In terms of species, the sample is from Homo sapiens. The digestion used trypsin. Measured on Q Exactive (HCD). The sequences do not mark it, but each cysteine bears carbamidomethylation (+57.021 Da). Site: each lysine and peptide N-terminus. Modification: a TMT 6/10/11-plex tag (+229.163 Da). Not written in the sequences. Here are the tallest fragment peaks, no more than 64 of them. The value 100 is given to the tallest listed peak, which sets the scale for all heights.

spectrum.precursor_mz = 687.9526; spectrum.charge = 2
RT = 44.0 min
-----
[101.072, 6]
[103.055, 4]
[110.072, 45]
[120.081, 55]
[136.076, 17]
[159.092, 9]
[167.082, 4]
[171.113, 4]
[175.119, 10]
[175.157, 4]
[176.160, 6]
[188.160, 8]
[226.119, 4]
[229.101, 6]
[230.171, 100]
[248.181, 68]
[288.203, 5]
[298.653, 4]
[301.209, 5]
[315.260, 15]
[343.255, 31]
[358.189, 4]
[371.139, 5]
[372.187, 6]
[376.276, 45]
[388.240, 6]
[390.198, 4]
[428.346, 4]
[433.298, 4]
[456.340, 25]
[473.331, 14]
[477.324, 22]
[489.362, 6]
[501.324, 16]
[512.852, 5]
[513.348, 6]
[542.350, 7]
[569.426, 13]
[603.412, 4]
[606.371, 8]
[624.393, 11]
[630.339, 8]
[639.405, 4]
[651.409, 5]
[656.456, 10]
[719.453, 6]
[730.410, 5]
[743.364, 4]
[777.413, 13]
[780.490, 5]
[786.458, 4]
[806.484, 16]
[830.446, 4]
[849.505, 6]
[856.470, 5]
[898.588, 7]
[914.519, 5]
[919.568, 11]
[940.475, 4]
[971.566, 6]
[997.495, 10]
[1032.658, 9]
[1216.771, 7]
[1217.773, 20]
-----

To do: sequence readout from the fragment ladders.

Precursor: m/z 687.9526; charge: 2+; neutral mass: 1373.891 Da.

y series read C-terminus first; origin at water plus a proton (19.018):
y1 376.276: +357.258 = K(+229.16)
y2 477.324: +101.048 = T
y3 606.371: +129.047 = E
y4 719.453: +113.082 = L/I
y5 806.484: +87.031 = S
y6 919.568: +113.084 = L/I
y7 1032.658: +113.090 = L/I
Step from the last y ion to MH+: 342.24 = L/I with the terminal +229.16

b ladder from the N-terminus, baseline proton = 1.007:
b1 343.255: +342.248 = L/I with the terminal +229.16
b2 456.340: +113.085 = L/I
b3 569.426: +113.086 = L/I
b4 656.456: +87.030 = S
b6 898.588: +242.132 = possibly E + L/I (order not shown)
(MH+ - H2O) less the final b ion: 458.30 = possibly K(+229.16) + T (order not shown)

Peptide match LLLSLETK; calc. mass 1373.890 Da. The masses do not tell L from I, so that choice is not read from the ladders.

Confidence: near certain, 99%
Explained peaks: 230.171 intact tag; 315.260 a1; 343.255 b1; 376.276 y1; 428.346 a2; 456.340 b2; 477.324 y2; 569.426 b3; 606.371 y3; 656.456 b4; 719.453 y4; 806.484 y5; 898.588 b6; 919.568 y6; 1032.658 y7